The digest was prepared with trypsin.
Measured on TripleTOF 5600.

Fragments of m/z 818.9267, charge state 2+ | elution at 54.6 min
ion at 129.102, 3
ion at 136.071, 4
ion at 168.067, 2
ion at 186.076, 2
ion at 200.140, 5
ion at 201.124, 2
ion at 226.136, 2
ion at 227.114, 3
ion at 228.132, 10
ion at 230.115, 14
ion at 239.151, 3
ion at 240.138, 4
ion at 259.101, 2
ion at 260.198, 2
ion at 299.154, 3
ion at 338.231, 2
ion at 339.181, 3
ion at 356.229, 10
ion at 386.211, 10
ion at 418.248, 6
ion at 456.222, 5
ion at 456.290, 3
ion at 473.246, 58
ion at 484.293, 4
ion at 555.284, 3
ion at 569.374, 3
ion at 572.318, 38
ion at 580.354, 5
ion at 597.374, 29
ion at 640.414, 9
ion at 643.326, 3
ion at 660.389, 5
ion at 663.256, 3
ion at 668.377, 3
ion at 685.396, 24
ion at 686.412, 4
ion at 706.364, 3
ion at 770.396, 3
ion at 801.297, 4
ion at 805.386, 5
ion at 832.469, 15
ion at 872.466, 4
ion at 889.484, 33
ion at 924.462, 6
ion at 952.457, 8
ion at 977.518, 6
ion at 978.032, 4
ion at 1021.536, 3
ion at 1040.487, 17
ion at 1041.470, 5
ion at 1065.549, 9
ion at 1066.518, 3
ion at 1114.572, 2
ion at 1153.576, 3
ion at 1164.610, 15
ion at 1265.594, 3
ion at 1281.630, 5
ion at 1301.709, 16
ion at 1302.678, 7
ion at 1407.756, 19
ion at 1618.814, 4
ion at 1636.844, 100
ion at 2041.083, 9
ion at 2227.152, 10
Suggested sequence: KQVQIC[Trioxidation]GFLVSRPN
Confidence: 0.90
Mods: trioxidation on C6 | Monoisotopic mass: 1635.8403 Da | Explained intensity: 73% | Bond coverage: 10 of 13 | Measured neutral mass: 1635.839 Da | Residues the ladder does not order: K1-V3, P13-N14
Annotated peaks:
| m/z | ion |
|---|---|
| 230.115 | y2 |
| 239.151 | b2-H2O |
| 240.138 | b2-NH3 |
| 356.229 | b3 |
| 386.211 | y3 |
| 456.222 | y4-NH3 |
| 473.246 | y4 |
| 484.293 | b4 |
| 555.284 | y5-NH3 |
| 572.318 | y5 |
| 580.354 | b5-NH3 |
| 597.374 | b5 |
| 668.377 | y6-NH3 |
| 685.396 | y6 |
| 805.386 | b7 |
| 832.469 | y7 |
| 872.466 | y8-NH3 |
| 889.484 | y8 |
| 924.462 | a8 |
| 952.457 | b8 |
| 1040.487 | y9 |
| 1065.549 | b9 |
| 1153.576 | y10 |
| 1164.610 | b10 |
| 1281.630 | y11 |
| 1407.756 | b12 |
| 1636.844 | precursor |